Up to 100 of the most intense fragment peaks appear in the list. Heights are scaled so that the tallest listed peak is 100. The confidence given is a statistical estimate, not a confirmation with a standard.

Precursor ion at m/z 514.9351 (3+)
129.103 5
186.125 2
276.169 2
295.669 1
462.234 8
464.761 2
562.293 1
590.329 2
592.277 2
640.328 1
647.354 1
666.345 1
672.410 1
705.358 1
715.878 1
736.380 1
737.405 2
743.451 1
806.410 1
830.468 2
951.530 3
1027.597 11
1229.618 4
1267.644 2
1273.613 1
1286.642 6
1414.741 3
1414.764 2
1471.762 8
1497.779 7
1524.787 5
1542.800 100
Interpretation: AGKYD(cam)LTFKGETR
Est. probability: 0.80
Other contenders: AGK(cam)YDLTFKGETR [0.05]
These differ only in where the modification sits.
Source protein: phosphopyruvate hydratase (A0A0B6VRV3)
Residues: 258-270
Neutral mass: 1541.783 Da
Peak labels (best match):
1542.80,prec
1471.76,y12
462.23,y4
1286.64,y10
1414.74,y11
951.53,y8
276.17,y2
737.41,y6
590.33,y5
592.28,b5
1267.64,b11
806.41,b7
705.36,b6
295.67,y5++
736.38,y12++
562.29,y9++

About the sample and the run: Source species: Diplonema papillatum. Recorded for this sample: strain: ATCC 50162; material: cells; medium: ocean salt medium with 1% horse serum and 0.04% yeast extract; time: late exponential phase. The proteins had been digested by trypsin. The instrument used was LTQ Orbitrap Elite. These are deconvoluted peaks, so an ion of higher charge, the precursor included, can appear at its 1+ m/z.